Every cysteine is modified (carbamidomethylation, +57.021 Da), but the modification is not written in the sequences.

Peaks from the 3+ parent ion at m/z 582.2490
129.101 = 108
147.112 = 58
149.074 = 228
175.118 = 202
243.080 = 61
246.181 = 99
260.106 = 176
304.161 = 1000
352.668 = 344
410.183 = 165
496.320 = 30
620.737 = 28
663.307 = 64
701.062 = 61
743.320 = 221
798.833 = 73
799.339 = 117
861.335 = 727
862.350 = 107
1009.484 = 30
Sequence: MQCCGVCHTDLHVK
Confidence: 90%
Formula: C69H113N23O22S4 | Mass error: -3.5 ppm | Share of listed intensity explained: 27% | Cleavages seen: 6 of 13 | Species: Pseudomonas putida | Neutral mass: 1743.725 Da | Order not shown by the fragments: M1-Q2, C4-V6, C7-D10, L11-H12
Peak assignments: 147.112 is y1 | 246.181 is y2 | 496.320 is y4 | 1009.484 is y8 | 663.307 is y11++ | 743.320 is y12++ | 260.106 is b2 | 129.101 is y1-H2O | 798.833 is y13-NH3++ | 243.080 is b2-NH3 | 799.339 is y13-NH3++ isotope

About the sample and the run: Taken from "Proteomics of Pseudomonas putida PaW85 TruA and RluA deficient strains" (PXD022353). This sample is of Pseudomonas putida KT2440 origin. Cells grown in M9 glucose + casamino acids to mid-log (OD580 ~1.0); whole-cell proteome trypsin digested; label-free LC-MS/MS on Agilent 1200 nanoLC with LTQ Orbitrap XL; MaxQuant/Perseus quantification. Experimental condition: strain: PaW85 (KT2440 isogenic); material: whole cells; genotype: rluA deletion; medium: M9 glucose + casamino acids; time: mid-log phase. The proteins were cleaved with trypsin. Acquisition instrument: LTQ Orbitrap XL.